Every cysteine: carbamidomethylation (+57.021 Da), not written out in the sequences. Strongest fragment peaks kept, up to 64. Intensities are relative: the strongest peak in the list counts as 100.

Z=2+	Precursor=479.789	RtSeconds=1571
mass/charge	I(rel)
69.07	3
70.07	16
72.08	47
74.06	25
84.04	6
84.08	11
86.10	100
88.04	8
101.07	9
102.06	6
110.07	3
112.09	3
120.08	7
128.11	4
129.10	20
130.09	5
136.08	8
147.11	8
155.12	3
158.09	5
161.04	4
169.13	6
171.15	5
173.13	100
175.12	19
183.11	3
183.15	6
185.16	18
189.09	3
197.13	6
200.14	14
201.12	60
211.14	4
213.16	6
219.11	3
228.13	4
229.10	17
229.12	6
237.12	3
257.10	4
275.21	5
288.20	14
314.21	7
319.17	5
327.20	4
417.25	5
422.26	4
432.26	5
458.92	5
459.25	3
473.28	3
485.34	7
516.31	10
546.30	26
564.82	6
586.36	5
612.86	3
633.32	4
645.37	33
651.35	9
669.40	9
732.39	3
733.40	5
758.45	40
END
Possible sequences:
#1 TVIVNLSGR, probability 99%
Calculated mass: 957.5607 Da; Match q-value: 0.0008; Source protein: Tryptophan synthase beta chain 1 (trpB1, O27696); Precursor neutral mass: 957.563 Da; Stretches of unproven order: T1-V2, S7-G8
Peak labels:
Imm-L/I	86.10
a2	173.13
b2	201.12
Imm-V	72.08
y7	758.45
y6	645.37
y5	546.30
a1	74.06
y1	175.12
VI-CO internal	185.16
NL-CO internal	200.14
b3	314.21
VI internal	213.16
y3	319.17
y4	432.26
y1-NH3	158.09
NL internal	228.13
IVN internal	327.20
Imm-R-NH3	112.09
b2-H2O	183.11

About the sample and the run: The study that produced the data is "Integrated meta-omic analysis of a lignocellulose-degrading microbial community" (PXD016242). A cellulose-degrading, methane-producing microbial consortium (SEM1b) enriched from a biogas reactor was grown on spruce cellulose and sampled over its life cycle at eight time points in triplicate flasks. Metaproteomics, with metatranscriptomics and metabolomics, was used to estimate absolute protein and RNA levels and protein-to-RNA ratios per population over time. The sample: organism: SEM1b microbial consortium (Ruminiclostridium thermocellum, Coprothermobacter proteolyticus, Methanothermobacter thermautotrophicus and others); material: cells from culture; medium: spruce cellulose medium; time: 23 h. The proteins underwent trypsin digestion. How were the spectra acquired? On Q Exactive, using HCD.